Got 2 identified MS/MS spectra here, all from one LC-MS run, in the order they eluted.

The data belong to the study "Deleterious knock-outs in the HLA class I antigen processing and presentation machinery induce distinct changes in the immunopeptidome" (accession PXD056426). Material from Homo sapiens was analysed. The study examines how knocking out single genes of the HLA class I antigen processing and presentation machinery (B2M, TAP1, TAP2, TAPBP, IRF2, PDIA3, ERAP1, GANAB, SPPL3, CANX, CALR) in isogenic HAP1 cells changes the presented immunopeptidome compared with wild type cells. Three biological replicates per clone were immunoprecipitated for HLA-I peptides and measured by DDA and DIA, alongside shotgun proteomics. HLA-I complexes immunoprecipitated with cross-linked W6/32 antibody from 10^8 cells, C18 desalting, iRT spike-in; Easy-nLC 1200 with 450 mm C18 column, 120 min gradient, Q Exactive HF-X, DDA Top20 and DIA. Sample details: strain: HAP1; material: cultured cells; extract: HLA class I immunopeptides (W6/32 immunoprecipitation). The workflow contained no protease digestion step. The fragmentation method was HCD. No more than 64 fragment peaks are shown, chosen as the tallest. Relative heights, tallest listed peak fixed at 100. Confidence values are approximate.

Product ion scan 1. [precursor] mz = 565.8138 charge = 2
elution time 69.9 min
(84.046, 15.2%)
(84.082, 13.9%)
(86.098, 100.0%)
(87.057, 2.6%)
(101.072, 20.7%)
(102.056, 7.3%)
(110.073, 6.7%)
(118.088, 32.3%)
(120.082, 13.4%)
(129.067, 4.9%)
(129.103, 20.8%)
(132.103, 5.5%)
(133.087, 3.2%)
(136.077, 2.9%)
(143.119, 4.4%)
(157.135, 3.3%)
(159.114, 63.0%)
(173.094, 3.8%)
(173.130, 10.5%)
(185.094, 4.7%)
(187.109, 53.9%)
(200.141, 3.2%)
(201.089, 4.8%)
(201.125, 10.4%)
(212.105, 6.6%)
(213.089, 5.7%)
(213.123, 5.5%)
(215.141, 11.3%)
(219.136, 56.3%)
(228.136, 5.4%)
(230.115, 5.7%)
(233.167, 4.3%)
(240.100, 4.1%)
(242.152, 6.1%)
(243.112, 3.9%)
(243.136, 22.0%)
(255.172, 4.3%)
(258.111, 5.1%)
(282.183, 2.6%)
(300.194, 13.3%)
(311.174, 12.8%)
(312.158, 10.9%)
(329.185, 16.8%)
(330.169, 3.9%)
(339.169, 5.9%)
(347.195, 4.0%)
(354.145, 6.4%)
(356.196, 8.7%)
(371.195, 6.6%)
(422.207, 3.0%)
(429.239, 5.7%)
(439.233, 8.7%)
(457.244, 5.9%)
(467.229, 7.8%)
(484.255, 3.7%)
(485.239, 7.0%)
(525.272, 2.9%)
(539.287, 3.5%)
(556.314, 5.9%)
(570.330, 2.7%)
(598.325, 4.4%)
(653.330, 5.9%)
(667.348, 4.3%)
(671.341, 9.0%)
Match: SVIEQGGIQTV
Match confidence: strong, 95%
Other contenders: -
Modified residues: none
Protein's organism: Homo sapiens
Neutral mass: 1129.613 Da
Ion assignments:
mz,ion
118.088,y1
219.136,y2
347.195,y3
187.109,b2
300.194,b3
429.239,b4
671.341,b7
201.125,y2-H2O
329.185,y3-H2O
330.169,y3-NH3
556.314,y6-H2O
282.183,b3-H2O
539.287,b5-H2O
653.330,b7-H2O
159.114,a2
212.105,QT-H2O internal
215.141,IE-CO internal
228.136,GGI internal
230.115,QT internal
240.100,EQ-H2O internal
242.152,IQ internal
243.112,QGG internal
243.136,IE internal
258.111,EQ internal
356.196,QGGI internal
371.195,IEQ internal
84.046,Imm-E-H2O
86.098,Imm-L/I
101.072,Imm-Q
102.056,Imm-E

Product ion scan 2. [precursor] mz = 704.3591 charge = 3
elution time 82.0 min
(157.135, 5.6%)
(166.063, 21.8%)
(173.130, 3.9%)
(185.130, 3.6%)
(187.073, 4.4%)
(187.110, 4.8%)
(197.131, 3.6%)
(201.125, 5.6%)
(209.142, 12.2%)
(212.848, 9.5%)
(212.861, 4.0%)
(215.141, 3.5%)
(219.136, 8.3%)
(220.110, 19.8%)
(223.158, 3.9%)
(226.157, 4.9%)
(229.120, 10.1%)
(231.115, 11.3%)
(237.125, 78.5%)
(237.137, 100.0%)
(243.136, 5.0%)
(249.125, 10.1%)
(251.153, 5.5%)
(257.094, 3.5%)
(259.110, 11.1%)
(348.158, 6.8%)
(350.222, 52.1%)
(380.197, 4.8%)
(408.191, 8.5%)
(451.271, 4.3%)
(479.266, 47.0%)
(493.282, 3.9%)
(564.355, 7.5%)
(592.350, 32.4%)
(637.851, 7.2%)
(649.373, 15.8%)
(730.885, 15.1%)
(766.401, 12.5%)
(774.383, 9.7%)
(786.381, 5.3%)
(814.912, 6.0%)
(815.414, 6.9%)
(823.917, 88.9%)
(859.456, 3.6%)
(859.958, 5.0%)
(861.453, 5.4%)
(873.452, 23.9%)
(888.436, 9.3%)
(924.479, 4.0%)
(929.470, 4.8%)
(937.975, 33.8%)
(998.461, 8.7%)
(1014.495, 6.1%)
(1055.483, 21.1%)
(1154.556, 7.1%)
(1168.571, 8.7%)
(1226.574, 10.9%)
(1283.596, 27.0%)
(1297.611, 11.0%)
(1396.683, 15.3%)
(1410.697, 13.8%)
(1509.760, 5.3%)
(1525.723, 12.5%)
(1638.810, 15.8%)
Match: VHIEIGPDGRVTGEADVEFA
Match confidence: very strong, 99%
Other contenders: -
Modified residues: none
Neutral mass: 2110.055 Da
Ion assignments:
mz,ion
237.125,y2
237.137,b2
350.222,b3
479.266,b4
592.350,b5
649.373,b6
861.453,b8
637.851,b12(2+)
730.885,b14(2+)
766.401,b15(2+)
823.917,b16(2+)
873.452,b17(2+)
937.975,b18(2+)
348.158,y3-H2O
814.912,b16-H2O(2+)
209.142,a2
451.271,a4
564.355,a5
173.130,VT-CO internal
187.073,GE internal
201.125,VT internal
215.141,IE-CO internal
223.158,HI-CO internal
229.120,VE internal
243.136,IE internal
251.153,HI internal
380.197,HIE internal
493.282,HIEI internal
815.414,b16-H2O(2+)+i